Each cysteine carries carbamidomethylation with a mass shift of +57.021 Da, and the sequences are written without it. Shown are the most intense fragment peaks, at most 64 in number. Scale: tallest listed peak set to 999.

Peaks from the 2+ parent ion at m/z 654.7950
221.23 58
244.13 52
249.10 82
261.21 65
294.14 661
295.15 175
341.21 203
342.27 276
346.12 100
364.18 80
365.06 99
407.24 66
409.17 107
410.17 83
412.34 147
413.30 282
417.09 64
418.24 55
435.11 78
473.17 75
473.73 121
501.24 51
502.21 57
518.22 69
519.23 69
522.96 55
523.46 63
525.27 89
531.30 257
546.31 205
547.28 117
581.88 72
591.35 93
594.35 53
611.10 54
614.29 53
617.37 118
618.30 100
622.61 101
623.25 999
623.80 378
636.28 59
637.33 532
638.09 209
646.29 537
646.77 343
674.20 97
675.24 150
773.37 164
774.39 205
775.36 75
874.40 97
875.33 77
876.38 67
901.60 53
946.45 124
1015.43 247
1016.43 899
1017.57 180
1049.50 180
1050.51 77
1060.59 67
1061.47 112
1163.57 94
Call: FTDATVQHDM[Oxidation]K, probability 99%
Modifications: oxidation on M10; Elemental formula: C55H85N15O20S; Calculated mass: 1307.5816 Da; Precursor mass error: -4.7 ppm; Explained intensity: 26%; Backbone bonds with an ion: 8 of 10; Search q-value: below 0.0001; Protein match: Uncharacterized protein (AB1Y20_014575, A0AB34IES0); Location: 98-108
Explained peaks:
221.23 58 a2
244.13 52 ?
249.10 82 b2
261.21 65 ?
294.14 661 y2
295.15 175 ?
341.21 203 ?
342.27 276 ?
346.12 100 b3-H2O
364.18 80 b3
365.06 99 ?
407.24 66 a4
409.17 107 y3
410.17 83 ?
412.34 147 ?
413.30 282 ?
417.09 64 b4-H2O
418.24 55 ?
435.11 78 b4
473.17 75 y8 2+
473.73 121 ?
501.24 51 ?
502.21 57 ?
518.22 69 b5-H2O
519.23 69 ?
522.96 55 ?
523.46 63 ?
525.27 89 ?
531.30 257 ?
546.31 205 y4
547.28 117 ?
581.88 72 ?
591.35 93 ?
594.35 53 ?
611.10 54 ?
614.29 53 ?
617.37 118 b6-H2O
618.30 100 ?
622.61 101 ?
623.25 999 ?
623.80 378 ?
636.28 59 ?
637.33 532 ?
638.09 209 ?
646.29 537 ?
646.77 343 parent-NH3 2+
674.20 97 y5
675.24 150 ?
773.37 164 y6
774.39 205 ?
775.36 75 ?
874.40 97 y7
875.33 77 ?
876.38 67 ?
901.60 53 ?
946.45 124 ?
1015.43 247 b9
1016.43 899 ?
1017.57 180 ?
1049.50 180 ?
1050.51 77 ?
1060.59 67 y9
1061.47 112 ?
1163.57 94 ?

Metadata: Sample source (organism): Prymnesium parvum. Digested with trypsin. Peptides were fragmented with CID and the spectra were recorded on Orbitrap Fusion. Fragments were measured at unit resolution, so match them within 0.5 m/z.